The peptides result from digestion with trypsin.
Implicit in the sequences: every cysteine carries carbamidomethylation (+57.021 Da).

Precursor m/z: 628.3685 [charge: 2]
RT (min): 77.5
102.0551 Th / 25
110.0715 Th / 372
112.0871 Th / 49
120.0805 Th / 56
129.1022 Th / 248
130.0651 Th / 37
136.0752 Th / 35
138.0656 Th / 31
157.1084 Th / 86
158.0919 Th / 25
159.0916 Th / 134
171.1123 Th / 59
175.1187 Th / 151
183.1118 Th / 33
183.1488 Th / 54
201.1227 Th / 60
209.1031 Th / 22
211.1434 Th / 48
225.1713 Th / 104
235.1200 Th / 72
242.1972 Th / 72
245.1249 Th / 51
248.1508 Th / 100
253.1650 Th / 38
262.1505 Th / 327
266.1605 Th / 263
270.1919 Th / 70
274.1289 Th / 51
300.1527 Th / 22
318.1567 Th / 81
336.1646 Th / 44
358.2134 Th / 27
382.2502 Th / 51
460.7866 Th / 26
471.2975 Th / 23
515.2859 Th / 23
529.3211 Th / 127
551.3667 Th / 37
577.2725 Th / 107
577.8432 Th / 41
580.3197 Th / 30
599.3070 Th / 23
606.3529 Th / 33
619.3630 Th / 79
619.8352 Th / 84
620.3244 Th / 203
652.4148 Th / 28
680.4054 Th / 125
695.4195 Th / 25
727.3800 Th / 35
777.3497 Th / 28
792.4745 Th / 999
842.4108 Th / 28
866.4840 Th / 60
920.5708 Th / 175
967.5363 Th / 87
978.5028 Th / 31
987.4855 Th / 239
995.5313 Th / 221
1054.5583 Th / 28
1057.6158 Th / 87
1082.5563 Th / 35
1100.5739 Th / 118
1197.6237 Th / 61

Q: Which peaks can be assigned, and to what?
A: y1+ +R 175.1187 | y5+ 695.4195 | y6+ +P 792.4745 | y7+ +K 920.5708 | y7++ 460.7866 | y8+ +H 1057.6158 | y8++ 529.3211 | y9++ +P 577.8432 | b3+ +TPH 336.1646 | y1-H2O+ 157.1084 | y1-NH3+ 158.0919 | b3-H2O+ 318.1567 | a2+ 171.1123 | p-H2O++ 619.3630 | int PFL 358.2134 | int PFLL 471.2975 | immonium H 110.0715 | immonium R-NH3 112.0871 | immonium F 120.0805

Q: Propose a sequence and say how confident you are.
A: TPHKPFLLFR [99%]

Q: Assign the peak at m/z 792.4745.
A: mz=792.4745; ion=y6+; description=the last 6 residues (PFLLFR), charge 1+